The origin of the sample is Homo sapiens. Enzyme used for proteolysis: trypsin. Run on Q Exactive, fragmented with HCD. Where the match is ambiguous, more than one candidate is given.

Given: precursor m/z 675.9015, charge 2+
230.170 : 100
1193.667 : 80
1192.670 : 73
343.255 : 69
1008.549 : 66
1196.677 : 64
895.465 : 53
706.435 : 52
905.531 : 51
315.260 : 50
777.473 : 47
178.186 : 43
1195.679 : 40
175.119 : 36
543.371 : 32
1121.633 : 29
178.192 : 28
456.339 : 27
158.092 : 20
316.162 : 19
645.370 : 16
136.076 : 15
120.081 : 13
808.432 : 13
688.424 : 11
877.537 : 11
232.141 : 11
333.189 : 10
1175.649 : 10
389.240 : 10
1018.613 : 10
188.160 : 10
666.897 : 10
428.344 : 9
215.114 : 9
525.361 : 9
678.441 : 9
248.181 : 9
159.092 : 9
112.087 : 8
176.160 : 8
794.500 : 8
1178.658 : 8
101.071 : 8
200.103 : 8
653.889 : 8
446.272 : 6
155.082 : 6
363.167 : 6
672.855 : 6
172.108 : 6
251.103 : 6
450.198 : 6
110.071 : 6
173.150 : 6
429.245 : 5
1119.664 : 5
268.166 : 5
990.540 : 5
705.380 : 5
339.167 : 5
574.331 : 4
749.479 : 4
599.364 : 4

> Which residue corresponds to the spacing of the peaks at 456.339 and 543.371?
The spacing of 87.032 matches serine (S), whose residue mass is 87.032.

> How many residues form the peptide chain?
It contains 10 residues.

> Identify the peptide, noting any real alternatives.
[TMT6plex]-LISYAQLTGR, secure

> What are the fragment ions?
101.071 = Q immonium | 112.087 = R-NH3 immonium | 136.076 = Y immonium | 158.092 = y1-NH3 | 172.108 = internal AQ-CO | 175.119 = y1 | 200.103 = internal AQ | 215.114 = y2-NH3 | 230.170 = whole tag | 232.141 = y2 | 251.103 = internal SY | 315.260 = a1 | 316.162 = y3-NH3 | 333.189 = y3 | 343.255 = b1 | 363.167 = internal YAQ | 428.344 = a2 | 429.245 = y4-NH3 | 446.272 = y4 | 450.198 = internal SYAQ | 456.339 = b2 | 525.361 = b3-H2O | 543.371 = b3 | 574.331 = y5 | 645.370 = y6 | 666.897 = p-H2O^2+ | 678.441 = a4 | 688.424 = b4-H2O | 706.435 = b4 | 749.479 = a5 | 777.473 = b5 | 808.432 = y7 | 877.537 = a6 | 895.465 = y8 | 905.531 = b6 | 990.540 = y9-H2O | 1008.549 = y9 | 1018.613 = b7 | 1119.664 = b8

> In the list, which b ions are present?
b1, b2, b3, b4, b5, b6, b7 and b8.

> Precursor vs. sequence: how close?
Computed m/z 675.9008, giving +1.1 ppm error.

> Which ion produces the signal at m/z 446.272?
m/z 446.272 is identified as y4, representing the last 4 residues (LTGR), charge 1+.